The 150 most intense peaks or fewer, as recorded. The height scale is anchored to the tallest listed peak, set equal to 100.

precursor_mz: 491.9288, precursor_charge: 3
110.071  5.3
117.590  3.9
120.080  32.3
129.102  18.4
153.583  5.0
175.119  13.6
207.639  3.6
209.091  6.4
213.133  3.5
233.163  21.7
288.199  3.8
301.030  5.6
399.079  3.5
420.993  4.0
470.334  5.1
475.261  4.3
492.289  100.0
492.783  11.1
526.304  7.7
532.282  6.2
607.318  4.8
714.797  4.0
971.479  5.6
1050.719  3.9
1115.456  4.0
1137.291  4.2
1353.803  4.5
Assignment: FINKETSQTHLR
Probability: 0.99
Mods: none | Elemental formula: C64H104N20O20 | Matched intensity: 33% | Bond coverage: 6 of 11 | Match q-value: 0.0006 | Protein: Putative Peptidase M16 (NITMOv2_4602, A0A0K2GJE6) | Protein positions: 290-301 | Observed mass: 1472.765 Da | Order taken from the database: F1-I2, N3-K4, E5-Q8
Fragment annotation: 110.07 = H immonium, 120.08 = F immonium, 175.12 = y1, 213.13 = y3²⁺, 233.16 = a2, 288.20 = y2, 526.30 = y4, 607.32 = y10²⁺, 971.48 = y8

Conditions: Species: Nitrospira moscoviensis. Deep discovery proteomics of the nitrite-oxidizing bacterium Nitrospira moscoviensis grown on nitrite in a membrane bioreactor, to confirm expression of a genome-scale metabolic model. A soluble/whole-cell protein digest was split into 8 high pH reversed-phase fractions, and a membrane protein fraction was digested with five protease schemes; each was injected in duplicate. The sample: run type: fraction series; strain: M-1; genome: NZ_CP011801.1; material: cells; medium: NOB mineral salts medium with nitrite; setting: membrane bioreactor, steady state; extract: soluble protein fraction, high pH reversed-phase fractionated; fraction: high pH fraction 5. Proteolytic enzyme: trypsin. MS used: Q Exactive.